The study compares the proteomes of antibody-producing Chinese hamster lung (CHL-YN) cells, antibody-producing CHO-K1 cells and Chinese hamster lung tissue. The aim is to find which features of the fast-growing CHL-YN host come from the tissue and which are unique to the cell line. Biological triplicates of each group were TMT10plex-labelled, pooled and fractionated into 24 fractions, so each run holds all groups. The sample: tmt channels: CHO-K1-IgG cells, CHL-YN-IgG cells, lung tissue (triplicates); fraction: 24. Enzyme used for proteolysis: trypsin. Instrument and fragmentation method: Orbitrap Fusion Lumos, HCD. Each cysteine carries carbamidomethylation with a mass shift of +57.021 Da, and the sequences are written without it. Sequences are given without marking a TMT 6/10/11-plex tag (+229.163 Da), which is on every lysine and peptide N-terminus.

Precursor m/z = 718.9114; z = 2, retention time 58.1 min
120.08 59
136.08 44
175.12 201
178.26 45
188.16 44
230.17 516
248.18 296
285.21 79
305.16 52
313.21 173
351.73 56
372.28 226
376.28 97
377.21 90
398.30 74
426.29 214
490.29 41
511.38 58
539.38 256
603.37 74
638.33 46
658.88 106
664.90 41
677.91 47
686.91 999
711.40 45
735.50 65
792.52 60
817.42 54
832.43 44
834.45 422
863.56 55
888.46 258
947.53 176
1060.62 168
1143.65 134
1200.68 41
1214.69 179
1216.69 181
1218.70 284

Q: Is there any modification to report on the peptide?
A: Yes. Present: oxidation on M1.

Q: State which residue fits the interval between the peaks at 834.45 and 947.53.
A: The distance between the peaks is 113.08, which fits the residue mass of leucine or isoleucine (L/I), 113.08.

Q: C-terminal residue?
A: R, arginine.

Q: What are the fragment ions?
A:
y1 +R 175.12
y6 638.33
y8 +PV 834.45
y9 +L 947.53
y10 +I 1060.62
b1 +M[Oxidation] 377.21
b2 +I 490.29
b3 +L 603.37
y2-NH3 305.16
y8-NH3 817.42
b2-CH4SO 426.29
b3-CH4SO 539.38
b5-CH4SO 735.50
b6-CH4SO 792.52
b7-CH4SO 863.56
prec-CH4SO++ 686.91
imm(F) 120.08
whole tag 230.17

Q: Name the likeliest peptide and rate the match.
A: M[Oxidation]ILPVGASTFR (99%)

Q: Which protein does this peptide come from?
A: phosphopyruvate hydratase (LOC113830659, A0A9J7JD91), residues 169 to 179; the same sequence is also encoded elsewhere (other genes: 2).

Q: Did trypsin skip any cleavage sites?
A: Missed cleavages: none.

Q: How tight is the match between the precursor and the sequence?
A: Using the theoretical m/z of 718.9103, one obtains an error of +1.6 ppm.

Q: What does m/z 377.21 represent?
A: The m/z 377.21 peak is b1, meaning the first residue (M), charge 1+.